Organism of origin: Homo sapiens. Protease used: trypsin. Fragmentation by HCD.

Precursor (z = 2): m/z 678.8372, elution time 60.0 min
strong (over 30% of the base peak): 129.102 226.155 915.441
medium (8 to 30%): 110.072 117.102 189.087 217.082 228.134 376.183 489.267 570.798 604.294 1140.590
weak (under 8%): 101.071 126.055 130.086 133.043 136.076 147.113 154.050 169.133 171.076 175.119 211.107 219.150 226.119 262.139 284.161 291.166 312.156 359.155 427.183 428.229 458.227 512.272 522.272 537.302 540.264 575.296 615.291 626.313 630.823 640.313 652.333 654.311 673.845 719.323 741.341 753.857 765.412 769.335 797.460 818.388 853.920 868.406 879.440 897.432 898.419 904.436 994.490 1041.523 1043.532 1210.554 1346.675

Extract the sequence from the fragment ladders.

The neutral mass calculated from the precursor m/z 678.8372 and charge 2+ is 1355.660 Da.

y-ion series, C-terminus onward, starting at 19.018 (water plus a proton):
y1 147.113: +128.095 = K
y2 262.139: +115.026 = D
y3 376.183: +114.044 = N
y4 489.267: +113.084 = L/I
y5 604.294: +115.027 = D
y6 719.323: +115.029 = D
y7 818.388: +99.065 = V
y8 915.441: +97.053 = P
y9 1043.532: +128.091 = K
y10 1140.590: +97.058 = P
Subtract the last y ion from the whole peptide (MH+): 216.08 = a gap (could be D + T, or E + S, in either order)

b ions read from the N-terminal end; the starting point is a proton (1.007):
b2 217.082: +216.075 = a gap (could be D + T, or E + S, in either order)
b ion 868.406: +651.324 = residues not identified by this step
b ion 1210.554: +342.148 = residues not identified by this step
Whole peptide (MH+, less water) minus the last b ion: 128.10 = K

The steps fix [216.075]PKPVDDLNDK, where a mass stands for residues that they leave open. I and L are not distinguished.

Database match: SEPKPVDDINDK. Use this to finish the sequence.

- SE: calculated 216.075, observed 216.075
Calculated mass 1355.657 Da; observed 1355.660 Da.

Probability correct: 0.99
Peak assignments: 129.102 -> y1-H2O; 130.086 -> y1-NH3; 147.113 -> y1; 189.087 -> a2; 217.082 -> b2; 226.155 -> int. PK; 228.134 -> int. IN; 262.139 -> y2; 312.156 -> int. PVD; 359.155 -> y3-NH3; 376.183 -> y3; 427.183 -> int. PVDD; 458.227 -> y8^2; 489.267 -> y4; 522.272 -> y9^2; 537.302 -> int. PKPVD; 540.264 -> int. PVDDI; 570.798 -> y10^2; 604.294 -> y5; 626.313 -> y11-H2O^2; 652.333 -> int. PKPVDD; 654.311 -> int. PVDDIN; 719.323 -> y6; 818.388 -> y7; 868.406 -> b8; 897.432 -> y8-H2O; 898.419 -> y8-NH3; 915.441 -> y8; 1043.532 -> y9; 1140.590 -> y10; 1210.554 -> b11